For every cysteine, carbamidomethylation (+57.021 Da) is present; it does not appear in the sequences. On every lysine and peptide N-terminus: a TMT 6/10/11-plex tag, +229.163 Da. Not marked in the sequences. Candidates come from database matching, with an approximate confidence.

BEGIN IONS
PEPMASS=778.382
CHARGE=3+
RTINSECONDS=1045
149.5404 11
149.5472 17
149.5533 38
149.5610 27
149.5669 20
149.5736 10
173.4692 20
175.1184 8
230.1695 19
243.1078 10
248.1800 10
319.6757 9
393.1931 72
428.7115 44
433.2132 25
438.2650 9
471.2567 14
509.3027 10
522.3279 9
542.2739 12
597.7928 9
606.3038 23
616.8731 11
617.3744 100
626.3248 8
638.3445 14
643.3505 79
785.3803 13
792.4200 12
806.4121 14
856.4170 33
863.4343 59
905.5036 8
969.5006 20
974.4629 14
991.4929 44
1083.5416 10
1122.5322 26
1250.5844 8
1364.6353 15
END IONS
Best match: HAAEM[Oxidation]AINQMQGYPIGNSR
Confidence: 99%
Runners-up: none found
Calculated monoisotopic mass: 2332.1255 Da
Backbone bonds with an ion: 14 of 18
Taxon: Chaetomium thermophilum
Peak annotations: y1 at 175.1184, whole tag at 230.1695, internal NQ at 243.1078, b4^2+ at 319.6757, b5^2+ at 393.1931, b6^2+ at 428.7115, y4 at 433.2132, b2 at 438.2650, b3 at 509.3027, b8^2+ at 542.2739, b9-NH3^2+ at 597.7928, b9^2+ at 606.3038, y6-NH3 at 626.3248, b4 at 638.3445, y6 at 643.3505, b5 at 785.3803, b6-CH4SO at 792.4200, y7 at 806.4121, b6 at 856.4170, y8 at 863.4343, b7-CH4SO at 905.5036, b7 at 969.5006, y9-NH3 at 974.4629, y9 at 991.4929, b8 at 1083.5416, y10 at 1122.5322, y11 at 1250.5844, y12 at 1364.6353

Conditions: Derived from Thermochaetoides thermophila. Sample details: strain: CGMCC 3.17990; material: mycelium; medium: CCM medium; time: 3 days growth; temperature: 30, 50 and 55 °C mixed in one TMT set; fraction: 11. The peptides result from digestion with trypsin. Which instrument and fragmentation? Q Exactive Plus and HCD.